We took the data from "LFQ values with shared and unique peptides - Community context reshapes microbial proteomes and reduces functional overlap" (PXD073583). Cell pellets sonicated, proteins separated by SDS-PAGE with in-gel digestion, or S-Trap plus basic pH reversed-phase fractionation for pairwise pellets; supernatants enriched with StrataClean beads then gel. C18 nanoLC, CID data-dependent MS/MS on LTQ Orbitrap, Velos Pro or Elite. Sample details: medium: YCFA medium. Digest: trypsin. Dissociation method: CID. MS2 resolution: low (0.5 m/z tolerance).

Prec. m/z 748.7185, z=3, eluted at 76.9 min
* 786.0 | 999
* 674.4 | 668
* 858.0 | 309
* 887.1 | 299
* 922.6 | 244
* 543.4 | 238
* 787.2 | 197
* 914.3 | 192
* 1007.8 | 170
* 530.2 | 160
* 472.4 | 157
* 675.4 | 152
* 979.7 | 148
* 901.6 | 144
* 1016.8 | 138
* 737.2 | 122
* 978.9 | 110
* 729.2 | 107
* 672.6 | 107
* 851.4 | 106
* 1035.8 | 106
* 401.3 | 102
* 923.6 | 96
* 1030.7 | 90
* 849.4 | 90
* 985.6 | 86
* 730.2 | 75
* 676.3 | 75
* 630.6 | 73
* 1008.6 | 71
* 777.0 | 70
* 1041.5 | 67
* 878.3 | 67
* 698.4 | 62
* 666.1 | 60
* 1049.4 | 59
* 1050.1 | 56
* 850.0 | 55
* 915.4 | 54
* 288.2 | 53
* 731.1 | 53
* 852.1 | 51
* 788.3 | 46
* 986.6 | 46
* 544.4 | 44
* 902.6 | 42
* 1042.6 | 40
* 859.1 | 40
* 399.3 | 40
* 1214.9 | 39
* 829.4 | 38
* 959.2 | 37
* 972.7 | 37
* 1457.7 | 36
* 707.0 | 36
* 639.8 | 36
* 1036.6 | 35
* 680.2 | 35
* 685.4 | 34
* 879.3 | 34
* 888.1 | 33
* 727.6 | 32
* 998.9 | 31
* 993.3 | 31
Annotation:
y2	288.2
y3	401.3
y4	472.4
y5	543.4
y6	674.4
y8	901.6
y9	1030.7
y11²⁺	630.6
y12²⁺	666.1
y16²⁺	858.0
y19²⁺	1016.8
b4	399.3
b5	530.2
b7	698.4
b9	914.3
b10	985.6
b13²⁺	672.6
b14	1457.7
b14²⁺	729.2
b15²⁺	786.0
b16²⁺	851.4
b17²⁺	887.1
b18²⁺	922.6
b20²⁺	1035.8
y19-H2O²⁺	1007.8
b15-H2O²⁺	777.0
y16-H2O²⁺ or y16-NH3²⁺	849.4
b19²⁺ or y18-H2O²⁺	978.9
y5 isotope	544.4
y6 isotope	675.4
y8 isotope	902.6
b9 isotope	915.4
b10 isotope	986.6
Possible sequences:
1. IVGEMPASEATQENIMAAILR (99%)
Calculated monoisotopic mass: 2243.1290 Da
Explained intensity: 75%
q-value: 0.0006
From protein: Putative multiple sugar transport system ATP-binding protein (SAMN02745229_00830, A0A1M5V1Z8)